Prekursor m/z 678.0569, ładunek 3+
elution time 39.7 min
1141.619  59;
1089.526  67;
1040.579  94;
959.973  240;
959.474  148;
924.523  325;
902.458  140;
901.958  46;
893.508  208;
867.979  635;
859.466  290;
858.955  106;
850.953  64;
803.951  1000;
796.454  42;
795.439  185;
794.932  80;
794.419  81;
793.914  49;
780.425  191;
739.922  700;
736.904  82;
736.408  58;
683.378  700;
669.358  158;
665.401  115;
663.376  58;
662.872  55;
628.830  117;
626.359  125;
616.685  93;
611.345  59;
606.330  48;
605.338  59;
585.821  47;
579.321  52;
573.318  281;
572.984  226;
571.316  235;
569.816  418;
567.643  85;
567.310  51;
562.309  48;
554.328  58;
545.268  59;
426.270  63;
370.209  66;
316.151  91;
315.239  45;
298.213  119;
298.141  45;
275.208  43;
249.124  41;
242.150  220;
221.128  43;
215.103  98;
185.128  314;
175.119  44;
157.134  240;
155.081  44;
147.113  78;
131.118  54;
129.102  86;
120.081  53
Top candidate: ALLQQINIPLHQARNFR
ID confidence: very strong
PTMs: none
Chemical formula: C91H150N30O23
Calculated monoisotopic mass: 2031.1490 Da
Mass error: -0.1 ppm
Intensity explained: 58%
Bonds covered: 9 of 16
Ions assigned: 175.119 -> y1, 663.376 -> y5, 569.816 -> y9 2+, 626.359 -> y10 2+, 683.378 -> y11 2+, 739.922 -> y12 2+, 803.951 -> y13 2+, 867.979 -> y14 2+, 924.523 -> y15 2+, 616.685 -> y15 3+, 185.128 -> b2, 298.213 -> b3, 426.270 -> b4, 554.328 -> b5, 795.439 -> y13-NH3 2+, 859.466 -> y14-NH3 2+, 157.134 -> a2, 242.150 -> int(LQ), 370.209 -> int(LQQ), 120.081 -> imm F

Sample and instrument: Sample details: run type: standard. Peptides were fragmented with HCD. Material: synthetic peptides.